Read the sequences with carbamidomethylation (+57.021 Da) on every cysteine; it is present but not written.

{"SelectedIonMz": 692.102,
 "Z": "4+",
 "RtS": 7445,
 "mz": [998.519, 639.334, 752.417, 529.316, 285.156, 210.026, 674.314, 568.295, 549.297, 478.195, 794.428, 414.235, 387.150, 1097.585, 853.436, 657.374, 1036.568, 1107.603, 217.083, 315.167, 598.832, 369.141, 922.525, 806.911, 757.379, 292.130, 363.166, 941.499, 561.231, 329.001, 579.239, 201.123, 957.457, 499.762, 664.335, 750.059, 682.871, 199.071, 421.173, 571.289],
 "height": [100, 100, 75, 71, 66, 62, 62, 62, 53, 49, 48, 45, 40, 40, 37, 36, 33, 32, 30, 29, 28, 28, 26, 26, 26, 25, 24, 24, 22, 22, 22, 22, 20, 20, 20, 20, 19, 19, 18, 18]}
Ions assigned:
639.334	y(7)
752.417	y(8)
285.156	internal NGL
568.295	y(6)
387.150	b(4)-18
1036.568	y(11)
1107.603	y(12)
217.083	b(2)
922.525	y(10)
750.059	y(23)(3+)
199.071	b(2)-18
Peptide candidates: {"DTSTIGQERVDSANALANGLIAGGHAAR": 0.90}
Mods: none
Formula: C113H189N39O42
Matched intensity: 33%
Cleavages seen: 8 of 27
Source protein: Spectrin beta chain (Sptbn2, Q68FG2)
Protein's organism: Mus musculus
Measured neutral mass: 2764.379 Da
Order not fixed by the main ion series: D1-T2, S3-I5, G6-L16, G19-L20, G23-R28

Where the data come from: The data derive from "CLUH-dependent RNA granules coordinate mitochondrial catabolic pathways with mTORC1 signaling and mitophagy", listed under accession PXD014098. The biological source of the sample is Mus musculus. The sample: material: primary hepatocytes; genotype: liver-specific Cluh knockout. The sample was digested using trypsin. Tandem mass spectra were obtained on Q Exactive by means of HCD fragmentation.